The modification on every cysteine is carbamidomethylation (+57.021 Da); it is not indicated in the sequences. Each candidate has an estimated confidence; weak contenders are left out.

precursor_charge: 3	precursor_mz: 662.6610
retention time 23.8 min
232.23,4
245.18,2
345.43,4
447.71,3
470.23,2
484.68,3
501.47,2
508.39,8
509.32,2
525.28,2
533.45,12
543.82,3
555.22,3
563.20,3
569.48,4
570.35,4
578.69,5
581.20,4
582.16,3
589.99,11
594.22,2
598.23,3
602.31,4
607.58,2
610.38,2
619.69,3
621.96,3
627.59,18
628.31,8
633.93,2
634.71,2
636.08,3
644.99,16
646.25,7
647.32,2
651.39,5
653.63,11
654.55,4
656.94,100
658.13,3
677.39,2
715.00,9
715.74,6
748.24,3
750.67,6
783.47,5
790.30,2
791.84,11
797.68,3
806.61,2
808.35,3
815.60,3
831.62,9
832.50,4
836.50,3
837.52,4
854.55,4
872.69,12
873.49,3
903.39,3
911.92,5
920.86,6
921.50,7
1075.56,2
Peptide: ELDEAHILPHGGDQVNNK
Probability correct: 99%
Not ruled out: none
PTMs: none; Elemental formula: C84H132N26O30; Monoisotopic mass: 1984.9603 Da; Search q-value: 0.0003; Stretches of unproven order: E1-L2, D3-A5, H6-I7, P9-H10, G11-D13, Q14-K18
Interpreted peaks:
y10^2	533.45
y11^2	589.99
y5	602.31
precursor-H2O^3	656.94
y13^2	715.00
b7	808.35
y8	831.62
y8 13C	832.50
y16^2	872.69
b8	921.50

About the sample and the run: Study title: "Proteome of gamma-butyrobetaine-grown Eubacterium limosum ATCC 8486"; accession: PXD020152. The sample was obtained from Eubacterium limosum. The sample: strain: ATCC 8486; genome: CP019962.1; material: cells; treatment: gamma-butyrobetaine as growth substrate; dose: 50 mM; medium: defined anaerobic low salt medium. Peptides were produced with trypsin as the protease. What were the spectra measured on? Orbitrap Fusion. Fragment tolerance: 0.5 m/z.